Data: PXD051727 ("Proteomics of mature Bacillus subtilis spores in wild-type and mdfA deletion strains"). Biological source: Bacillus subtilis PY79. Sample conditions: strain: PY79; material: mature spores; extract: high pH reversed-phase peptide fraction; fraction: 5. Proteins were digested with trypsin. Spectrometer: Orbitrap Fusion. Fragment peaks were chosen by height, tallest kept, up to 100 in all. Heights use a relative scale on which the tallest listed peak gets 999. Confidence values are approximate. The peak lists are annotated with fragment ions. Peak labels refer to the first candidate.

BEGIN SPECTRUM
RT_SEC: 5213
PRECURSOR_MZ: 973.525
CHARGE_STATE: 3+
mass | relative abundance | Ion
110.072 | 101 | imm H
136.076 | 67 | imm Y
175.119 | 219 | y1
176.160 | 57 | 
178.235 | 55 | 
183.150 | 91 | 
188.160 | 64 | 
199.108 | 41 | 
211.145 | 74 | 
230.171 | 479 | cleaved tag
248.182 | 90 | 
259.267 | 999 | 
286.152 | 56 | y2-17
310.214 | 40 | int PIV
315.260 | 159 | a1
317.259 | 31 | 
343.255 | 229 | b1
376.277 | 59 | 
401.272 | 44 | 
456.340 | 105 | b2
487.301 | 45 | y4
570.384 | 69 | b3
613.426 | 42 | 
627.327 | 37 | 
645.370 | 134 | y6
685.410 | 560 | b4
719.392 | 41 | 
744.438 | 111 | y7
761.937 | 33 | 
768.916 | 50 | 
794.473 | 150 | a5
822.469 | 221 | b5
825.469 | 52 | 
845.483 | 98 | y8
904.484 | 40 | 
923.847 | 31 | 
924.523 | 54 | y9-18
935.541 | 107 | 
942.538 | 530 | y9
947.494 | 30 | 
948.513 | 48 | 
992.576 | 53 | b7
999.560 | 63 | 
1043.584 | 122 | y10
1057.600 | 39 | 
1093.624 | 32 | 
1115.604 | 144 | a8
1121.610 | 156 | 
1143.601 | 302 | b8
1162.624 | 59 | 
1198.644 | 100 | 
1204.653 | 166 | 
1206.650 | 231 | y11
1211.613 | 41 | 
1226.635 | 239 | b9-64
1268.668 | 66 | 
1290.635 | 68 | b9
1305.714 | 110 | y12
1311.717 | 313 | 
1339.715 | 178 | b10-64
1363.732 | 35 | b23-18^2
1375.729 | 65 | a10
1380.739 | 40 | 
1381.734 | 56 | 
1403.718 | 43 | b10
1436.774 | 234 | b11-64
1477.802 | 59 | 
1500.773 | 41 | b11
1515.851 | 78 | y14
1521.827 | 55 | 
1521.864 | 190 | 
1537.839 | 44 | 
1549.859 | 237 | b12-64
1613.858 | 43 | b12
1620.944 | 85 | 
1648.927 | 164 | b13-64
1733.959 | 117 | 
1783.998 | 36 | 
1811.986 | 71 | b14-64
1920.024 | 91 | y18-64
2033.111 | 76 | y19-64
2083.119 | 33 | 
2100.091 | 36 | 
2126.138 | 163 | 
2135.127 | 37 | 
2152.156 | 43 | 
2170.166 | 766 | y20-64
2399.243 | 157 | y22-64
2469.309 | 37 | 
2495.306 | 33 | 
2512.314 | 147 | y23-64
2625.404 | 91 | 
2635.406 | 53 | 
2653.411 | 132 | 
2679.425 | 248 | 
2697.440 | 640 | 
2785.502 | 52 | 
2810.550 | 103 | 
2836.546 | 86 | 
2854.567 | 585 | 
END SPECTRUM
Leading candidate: [TMT6plex]-LLNDHLGEM[Oxidation]LPIVYTPTVGTAIQR + a sodium ion in place of a proton (+21.982 Da) (site open) (prob. 90%)
Taxon: Bacillus subtilis